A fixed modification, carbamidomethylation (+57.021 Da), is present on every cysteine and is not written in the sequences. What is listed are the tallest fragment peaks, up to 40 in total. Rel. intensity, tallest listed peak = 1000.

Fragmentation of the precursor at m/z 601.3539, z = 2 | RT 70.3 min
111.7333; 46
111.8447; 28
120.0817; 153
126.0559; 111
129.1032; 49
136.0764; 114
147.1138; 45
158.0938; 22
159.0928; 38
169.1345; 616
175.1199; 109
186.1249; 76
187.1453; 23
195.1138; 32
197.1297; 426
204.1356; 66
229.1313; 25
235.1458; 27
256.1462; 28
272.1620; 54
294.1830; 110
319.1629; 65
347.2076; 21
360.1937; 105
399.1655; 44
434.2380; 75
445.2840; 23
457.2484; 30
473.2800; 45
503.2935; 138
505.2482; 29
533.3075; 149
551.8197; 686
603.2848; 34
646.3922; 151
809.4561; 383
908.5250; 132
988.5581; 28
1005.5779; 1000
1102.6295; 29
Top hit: VPPVYIVSTAR - very strong, 99%
Modified residues: none
Chemical formula: C56H92N14O15
Calculated monoisotopic mass: 1200.6867 Da
Precursor error: +5.5 ppm
Bonds covered: 9 of 10
Protein: Acetyl-CoA acetyltransferase (ERG10, A0A1D8PH52)
Taxon: Candida albicans
Neutral mass: 1200.693 Da
Order not shown by the fragments: T9-A10
Peak identities:
y1+: 175.1199
y3+: 347.2076
y4+: 434.2380
y5+: 533.3075
y6+: 646.3922
y7+: 809.4561
y8+: 908.5250
y9+: 1005.5779
y9++: 503.2935
y10+: 1102.6295
y10++: 551.8197
b2+: 197.1297
b3+: 294.1830
y1-NH3+: 158.0938
y2-NH3+: 229.1313
y9-NH3+: 988.5581
a2+: 169.1345
int. PP: 195.1138
int. PVY: 360.1937
int. PPVY: 457.2484
int. PVYI: 473.2800
Imm-Y: 136.0764

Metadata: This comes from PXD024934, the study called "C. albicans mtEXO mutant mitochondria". Sample species: Candida albicans. Sample details: material: isolated mitochondria; extract: FASP trypsin digest. The proteins underwent trypsin digestion. Setup: LTQ Orbitrap Elite, HCD.